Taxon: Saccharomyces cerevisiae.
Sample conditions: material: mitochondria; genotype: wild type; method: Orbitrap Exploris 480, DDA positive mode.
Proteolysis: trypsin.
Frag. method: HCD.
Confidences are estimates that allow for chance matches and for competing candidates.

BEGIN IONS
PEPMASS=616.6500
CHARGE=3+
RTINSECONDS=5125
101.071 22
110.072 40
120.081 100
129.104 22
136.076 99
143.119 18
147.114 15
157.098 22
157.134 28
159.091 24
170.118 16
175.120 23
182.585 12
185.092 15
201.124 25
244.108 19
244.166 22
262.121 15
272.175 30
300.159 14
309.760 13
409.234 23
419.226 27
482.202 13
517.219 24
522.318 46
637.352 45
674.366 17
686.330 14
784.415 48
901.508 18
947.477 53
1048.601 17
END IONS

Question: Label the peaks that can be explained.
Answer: 175.120 (y1), 272.175 (y2), 409.234 (y3), 522.318 (y4), 637.352 (y5), 784.415 (y6), 947.477 (y7), 185.092 (b2), 157.098 (a2), 244.108 (GW internal), 262.121 (NF internal), 110.072 (immonium H), 120.081 (immonium F), 136.076 (immonium Y), 159.091 (immonium W)

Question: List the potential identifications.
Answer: SPNFVGWIYFDLHPR
Posterior probability: 0.99
Close rivals: none close

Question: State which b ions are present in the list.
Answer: b2.

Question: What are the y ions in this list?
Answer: y1, y2, y3, y4, y5, y6 and y7.

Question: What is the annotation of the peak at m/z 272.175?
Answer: m/z 272.175 is y2: the last 2 residues (PR), charge 1+.